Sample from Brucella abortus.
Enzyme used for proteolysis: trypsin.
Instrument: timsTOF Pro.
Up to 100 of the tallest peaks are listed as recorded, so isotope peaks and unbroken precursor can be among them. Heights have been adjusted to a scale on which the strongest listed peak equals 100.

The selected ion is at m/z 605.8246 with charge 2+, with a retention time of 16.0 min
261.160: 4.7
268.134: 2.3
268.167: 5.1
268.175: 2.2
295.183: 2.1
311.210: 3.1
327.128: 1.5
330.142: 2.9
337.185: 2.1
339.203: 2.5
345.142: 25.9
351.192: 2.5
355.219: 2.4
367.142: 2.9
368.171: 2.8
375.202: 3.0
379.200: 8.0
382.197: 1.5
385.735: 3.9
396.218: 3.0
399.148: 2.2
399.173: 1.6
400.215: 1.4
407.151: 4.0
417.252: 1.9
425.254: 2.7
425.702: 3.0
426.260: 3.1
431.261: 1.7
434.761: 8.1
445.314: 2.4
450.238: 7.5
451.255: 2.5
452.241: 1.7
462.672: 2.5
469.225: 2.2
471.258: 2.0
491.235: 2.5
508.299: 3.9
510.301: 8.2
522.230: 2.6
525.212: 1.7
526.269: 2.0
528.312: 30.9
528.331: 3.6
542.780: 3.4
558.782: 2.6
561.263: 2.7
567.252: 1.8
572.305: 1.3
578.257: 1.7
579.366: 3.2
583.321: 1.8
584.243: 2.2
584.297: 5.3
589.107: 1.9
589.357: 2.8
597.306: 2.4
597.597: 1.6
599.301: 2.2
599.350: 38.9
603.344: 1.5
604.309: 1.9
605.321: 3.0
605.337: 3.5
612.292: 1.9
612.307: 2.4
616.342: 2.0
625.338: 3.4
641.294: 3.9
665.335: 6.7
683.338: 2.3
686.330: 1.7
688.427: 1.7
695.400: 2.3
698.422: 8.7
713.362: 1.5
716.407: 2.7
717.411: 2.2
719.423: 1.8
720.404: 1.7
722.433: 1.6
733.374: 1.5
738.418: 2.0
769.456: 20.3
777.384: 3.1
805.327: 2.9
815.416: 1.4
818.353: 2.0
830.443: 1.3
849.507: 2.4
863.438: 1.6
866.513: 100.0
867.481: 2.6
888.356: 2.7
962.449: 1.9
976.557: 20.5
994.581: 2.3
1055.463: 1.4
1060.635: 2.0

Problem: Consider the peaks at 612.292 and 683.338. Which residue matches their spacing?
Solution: The residue mass of alanine (A) is 71.037, which matches the gap of 71.046.

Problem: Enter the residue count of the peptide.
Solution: It has 12 residues.

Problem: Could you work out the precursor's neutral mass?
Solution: The value is 1209.635 Da, the product of (m/z − 1.00728) and 2.

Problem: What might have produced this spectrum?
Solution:
#1 SEQPAVAPAVNK: 99%

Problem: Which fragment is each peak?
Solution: y2 261.160, y4 431.261, y5 528.312, y6 599.350, y7 698.422, y8 769.456, y9 866.513, y10 994.581, b3 345.142, b6 612.292, b7 683.338, y9-NH3++ 425.254, b3-H2O 327.128, b7-H2O 665.335, precursor-NH3++ 597.306, internal PAV 268.167, internal PAVA 339.203

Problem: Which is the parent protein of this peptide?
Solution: Acetyltransferase component of pyruvate dehydrogenase complex (aceF, Q57D12), residues 125 to 136.

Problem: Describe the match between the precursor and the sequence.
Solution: Theoretical m/z 605.8250; mass error -0.6 ppm.

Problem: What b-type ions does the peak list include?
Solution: b3, b6 and b7.